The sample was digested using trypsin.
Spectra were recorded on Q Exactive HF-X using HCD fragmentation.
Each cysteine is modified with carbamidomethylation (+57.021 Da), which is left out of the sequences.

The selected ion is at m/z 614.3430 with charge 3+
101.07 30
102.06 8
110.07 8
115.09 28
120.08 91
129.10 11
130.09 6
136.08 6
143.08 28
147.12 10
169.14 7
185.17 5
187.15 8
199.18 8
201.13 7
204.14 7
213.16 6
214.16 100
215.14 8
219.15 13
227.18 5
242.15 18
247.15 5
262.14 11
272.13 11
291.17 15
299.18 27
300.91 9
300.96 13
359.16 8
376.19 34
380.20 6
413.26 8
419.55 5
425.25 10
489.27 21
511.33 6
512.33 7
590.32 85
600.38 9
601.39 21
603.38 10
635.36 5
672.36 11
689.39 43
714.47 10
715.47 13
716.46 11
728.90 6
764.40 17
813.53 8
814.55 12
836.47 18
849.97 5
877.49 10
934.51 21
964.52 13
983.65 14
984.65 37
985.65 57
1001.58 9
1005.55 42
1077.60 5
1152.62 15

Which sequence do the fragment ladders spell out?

The neutral mass of the precursor (m/z 614.3430, 3+) is 1840.007 Da.

For the y series, read from the C-terminus and start from water plus a proton (19.018):
y1 147.12: +128.10 = K
y2 262.14: +115.02 = D
y3 376.19: +114.05 = N
y4 489.27: +113.08 = L/I
y5 590.32: +101.05 = T
y6 689.39: +99.07 = V
y7 836.47: +147.08 = F
y ion 964.52: +128.05 = tentatively Q, or A + G, order unknown
Remaining mass between the last y ion and MH+: 876.49 = residues not identified by this step

Reading from the N-terminal end, the b series starts at a proton (1.007):
b2 143.08: +142.07 = maybe A + A
b3 272.13: +129.05 = E
b ion 635.36: +363.23 = residues not identified by this step
b ion 764.40: +129.04 = E
b ion 877.49: +113.09 = L/I
b ion 934.51: +57.02 = G
b ion 1005.55: +71.04 = A
b ion 1152.62: +147.07 = F

Combined: [142.07]E[363.23]ELGAFVTLNDK. These steps give only the mass of each gap. Read L as L or I.

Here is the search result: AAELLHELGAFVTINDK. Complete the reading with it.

142.07 Da is AA, whose residues add up to 142.074.
363.23 Da is LLH, whose residues add up to 363.227.
Calculated mass 1839.973 Da; observed 1840.007 Da.

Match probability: 99%
Peaks accounted for: {"120.08": "imm(F)", "590.32": "y5", "689.39": "y6", "1005.55": "b10", "376.19": "y3", "115.09": "a2", "143.08": "b2", "489.27": "y4", "934.51": "b9", "242.15": "int LGA", "836.47": "y7", "764.40": "b7", "1152.62": "b11", "219.15": "int FV-CO", "964.52": "y9", "262.14": "y2", "672.36": "y6-NH3", "272.13": "b3", "129.10": "y1-H2O", "147.12": "y1", "877.49": "b8", "199.18": "int LL-CO", "102.06": "imm(E)", "110.07": "imm(H)", "187.15": "int TI-CO", "215.14": "int TI", "359.16": "y3-NH3", "201.13": "int VT", "130.09": "y1-NH3", "728.90": "y13^2", "380.20": "int LHE", "635.36": "b6", "227.18": "int LL", "849.97": "y15^2", "247.15": "int FV"}